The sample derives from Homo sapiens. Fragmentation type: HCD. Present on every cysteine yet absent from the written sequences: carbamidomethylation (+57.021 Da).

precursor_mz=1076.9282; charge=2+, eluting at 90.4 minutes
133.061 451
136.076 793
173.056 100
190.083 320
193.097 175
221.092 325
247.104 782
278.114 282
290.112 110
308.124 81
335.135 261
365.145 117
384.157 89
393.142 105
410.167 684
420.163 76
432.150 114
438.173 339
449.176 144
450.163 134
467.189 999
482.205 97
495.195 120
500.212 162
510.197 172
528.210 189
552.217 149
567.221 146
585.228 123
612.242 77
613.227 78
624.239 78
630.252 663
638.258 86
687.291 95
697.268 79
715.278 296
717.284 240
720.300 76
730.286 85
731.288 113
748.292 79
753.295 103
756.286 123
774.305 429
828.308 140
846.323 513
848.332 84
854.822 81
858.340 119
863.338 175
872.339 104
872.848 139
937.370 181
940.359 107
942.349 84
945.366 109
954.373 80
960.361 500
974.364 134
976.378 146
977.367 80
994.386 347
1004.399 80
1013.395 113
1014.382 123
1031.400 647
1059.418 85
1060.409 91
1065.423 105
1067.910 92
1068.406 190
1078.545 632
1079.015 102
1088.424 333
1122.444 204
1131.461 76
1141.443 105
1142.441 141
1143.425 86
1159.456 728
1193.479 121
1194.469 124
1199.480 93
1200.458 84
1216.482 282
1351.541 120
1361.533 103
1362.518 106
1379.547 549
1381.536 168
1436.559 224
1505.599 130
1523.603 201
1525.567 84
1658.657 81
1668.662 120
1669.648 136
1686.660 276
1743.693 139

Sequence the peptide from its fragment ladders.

The precursor m/z of 1076.9282 at charge 2+ translates to a neutral mass of 2151.842 Da.

y ions: C-terminus first, starting mass water plus a proton (19.018):
y1 133.061: +114.043 = N
y2 190.083: +57.022 = G
y3 247.104: +57.021 = G
y4 410.167: +163.063 = Y
y5 467.189: +57.022 = G
y6 630.252: +163.063 = Y
y7 717.284: +87.032 = S
y8 774.305: +57.021 = G
y9 937.370: +163.065 = Y
y10 994.386: +57.016 = G
y11 1065.423: +71.037 = A
y12 1122.444: +57.021 = G
y13 1193.479: +71.035 = A
y? 1658.657: +465.178 = a gap that this step does not resolve
Last y -> MH+ (whole peptide): 494.19 = a gap that this step does not resolve

b series, N-terminal residue first, counted from a proton (1.007):
b? 438.173: +437.166 = a gap that this step does not resolve
b? 495.195: +57.022 = G
b? 552.217: +57.022 = G
b? 715.278: +163.061 = Y
b? 846.323: +131.045 = M
b? 960.361: +114.038 = N
b? 1031.400: +71.039 = A
b? 1088.424: +57.024 = G
b? 1159.456: +71.032 = A
b? 1216.482: +57.026 = G
b? 1379.547: +163.065 = Y
b? 1436.559: +57.012 = G
b? 1523.603: +87.044 = S
b? 1686.660: +163.057 = Y
b? 1743.693: +57.033 = G

Result: <gap 437.166>GGYMNAGAGYGSYGYGGN, incomplete where a mass is shown.

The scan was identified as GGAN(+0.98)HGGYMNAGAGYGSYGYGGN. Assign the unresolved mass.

437.166 Da is GGAN(+0.98)H, whose residues add up to 437.166.
Calculated mass 2151.834 Da; observed 2151.842 Da.

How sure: 0.99
Matched peaks: {"y1": 133.06, "imm. Y": 136.08, "y2-NH3": 173.06, "y2": 190.08, "internal GY-CO": 193.10, "internal GY": 221.09, "y3": 247.10, "internal GGY": 278.11, "internal YGS-H2O": 290.11, "internal YGS": 308.12, "internal GYGG": 335.14, "internal GYGS": 365.15, "internal YGY": 384.16, "y4-NH3": 393.14, "y4": 410.17, "b5-H2O": 420.16, "b5": 438.17, "y5-NH3": 450.16, "y5": 467.19, "b6": 495.20, "b7": 552.22, "y6-NH3": 613.23, "y6": 630.25, "b8-H2O": 697.27, "b8": 715.28, "y7": 717.28, "b17-H2O++": 753.30, "y8-H2O": 756.29, "y8": 774.31, "b9-H2O": 828.31, "b9": 846.32, "b19-H2O++": 863.34, "b19++": 872.34, "b19++ isotope": 872.85, "y9": 937.37, "b10-H2O": 942.35, "b20-NH3++": 945.37, "b10": 960.36, "y10-H2O": 976.38, "y10-NH3": 977.37, "y10": 994.39, "b11-H2O": 1013.40, "b11-NH3": 1014.38, "b11": 1031.40, "y11": 1065.42, "precursor-H2O++": 1067.91, "precursor-NH3++": 1068.41, "b12": 1088.42, "y12": 1122.44, "a13": 1131.46, "b13-H2O": 1141.44, "b13-NH3": 1142.44, "b13": 1159.46, "y13": 1193.48, "b14": 1216.48, "a15": 1351.54, "b15-H2O": 1361.53, "b15-NH3": 1362.52, "b15": 1379.55, "b16": 1436.56, "b17-H2O": 1505.60, "b17": 1523.60, "y17": 1658.66, "b18-H2O": 1668.66, "b18-NH3": 1669.65, "b18": 1686.66, "b19": 1743.69}